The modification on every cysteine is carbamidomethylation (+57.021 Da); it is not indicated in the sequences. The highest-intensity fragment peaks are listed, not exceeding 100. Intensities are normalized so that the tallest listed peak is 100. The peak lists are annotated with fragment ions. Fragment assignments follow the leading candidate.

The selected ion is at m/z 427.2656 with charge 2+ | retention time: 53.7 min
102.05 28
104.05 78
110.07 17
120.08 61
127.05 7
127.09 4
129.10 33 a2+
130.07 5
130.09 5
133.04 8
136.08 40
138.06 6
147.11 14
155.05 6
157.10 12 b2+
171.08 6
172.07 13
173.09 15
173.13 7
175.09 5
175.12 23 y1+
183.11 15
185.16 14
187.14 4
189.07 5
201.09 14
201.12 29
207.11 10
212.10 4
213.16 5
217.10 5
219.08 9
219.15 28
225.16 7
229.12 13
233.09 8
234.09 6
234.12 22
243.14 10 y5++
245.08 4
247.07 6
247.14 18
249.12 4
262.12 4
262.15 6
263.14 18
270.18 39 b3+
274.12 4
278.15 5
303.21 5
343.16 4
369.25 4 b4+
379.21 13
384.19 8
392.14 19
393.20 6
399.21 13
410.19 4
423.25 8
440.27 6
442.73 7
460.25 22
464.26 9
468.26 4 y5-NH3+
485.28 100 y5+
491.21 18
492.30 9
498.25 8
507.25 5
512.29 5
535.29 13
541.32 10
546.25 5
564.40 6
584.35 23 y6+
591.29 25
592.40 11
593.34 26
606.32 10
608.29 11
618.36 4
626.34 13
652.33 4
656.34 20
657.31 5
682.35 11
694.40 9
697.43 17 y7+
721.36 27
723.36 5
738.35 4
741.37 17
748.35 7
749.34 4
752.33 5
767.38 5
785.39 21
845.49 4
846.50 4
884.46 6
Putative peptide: GVIVPAAAR
Estimated probability: 95%
Chemical formula: C38H68N12O10
Calculated monoisotopic mass: 852.5181 Da
Precursor mass error: -1.7 ppm
Explained intensity: 20%
Bond coverage: 4 of 8
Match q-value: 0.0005
Observed mass: 852.517 Da
Stretches of unproven order: G1-V2, P5-A8
Probably mixed in: VFEDMAEVEDTHRK (4+, m/z 427.20): y1+ 147.11, b2+ 247.14, y2+ 303.21, y3+ 440.27, b4+ 491.21, y4+ 541.32, y5+ 656.34, y6+ 785.39, y7+ 884.46

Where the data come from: The protease here was trypsin. Mass spectrometer Orbitrap Exploris 480, fragmentation HCD.